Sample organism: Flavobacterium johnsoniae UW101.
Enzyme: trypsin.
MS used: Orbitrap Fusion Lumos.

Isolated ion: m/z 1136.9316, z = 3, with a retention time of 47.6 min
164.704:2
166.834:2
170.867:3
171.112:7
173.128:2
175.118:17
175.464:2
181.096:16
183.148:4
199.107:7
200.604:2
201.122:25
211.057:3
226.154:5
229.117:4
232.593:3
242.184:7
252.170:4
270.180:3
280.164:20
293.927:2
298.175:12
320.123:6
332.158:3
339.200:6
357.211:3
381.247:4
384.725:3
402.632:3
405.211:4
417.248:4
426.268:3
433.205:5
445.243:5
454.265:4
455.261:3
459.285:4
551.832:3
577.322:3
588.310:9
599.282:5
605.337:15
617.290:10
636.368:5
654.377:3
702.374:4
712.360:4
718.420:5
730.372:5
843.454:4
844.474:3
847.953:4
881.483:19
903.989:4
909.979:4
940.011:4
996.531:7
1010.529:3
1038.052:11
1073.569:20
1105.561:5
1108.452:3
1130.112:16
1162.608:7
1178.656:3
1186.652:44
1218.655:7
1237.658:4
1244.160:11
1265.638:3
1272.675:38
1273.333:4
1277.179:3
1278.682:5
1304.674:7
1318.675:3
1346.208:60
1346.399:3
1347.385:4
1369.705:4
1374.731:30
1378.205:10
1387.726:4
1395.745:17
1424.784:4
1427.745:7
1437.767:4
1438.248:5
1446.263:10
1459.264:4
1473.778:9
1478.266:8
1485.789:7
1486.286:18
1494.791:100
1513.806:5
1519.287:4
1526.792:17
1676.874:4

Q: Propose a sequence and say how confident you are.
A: DLKPTVFGDLIAM(ox)NALYRPGPLEYIPSFVR (99%)

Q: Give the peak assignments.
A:
- 1494.79: y27-CH4SO++
- 1346.21: y24-CH4SO++
- 1186.65: y21-CH4SO++
- 1272.68: y23-CH4SO++
- 1374.73: y12+
- 201.12: a2+
- 1073.57: y19-CH4SO++
- 280.16: int. PTV-H2O
- 881.48: y7+
- 1395.75: y25-CH4SO++
- 175.12: y1+
- 1526.79: y27++
- 181.10: int. PT-H2O
- 605.34: y5+
- 298.18: int. PTV
- 1446.26: y26-CH4SO++
- 1378.21: y24++
- 617.29: int. PTVFGD
- 588.31: y5-NH3+
- 1478.27: y26++
- 1304.67: y23++
- 199.11: int. PT
- 171.11: int. PT-CO
- 1427.75: y25++
- 1218.66: y21++
- 242.18: int. LK
- 996.53: y17++
- 320.12: int. FGD
- 339.20: b3-H2O+
- 1513.81: y13-NH3+
- 226.15: int. KP
- 636.37: b6-H2O+
- 718.42: y6+
- 1105.56: y19++
- 433.21: int. FGDL
- 445.24: int. PTVF
- 1676.87: y14-NH3+
- 903.99: y15++
- 1369.71: y24-NH3++
- 454.27: b4+
- 405.21: int. TVFG
- 229.12: b2+
- 1010.53: y8+
- 654.38: b6+
- 426.27: a4+
- 332.16: int. PSF
- 357.21: b3+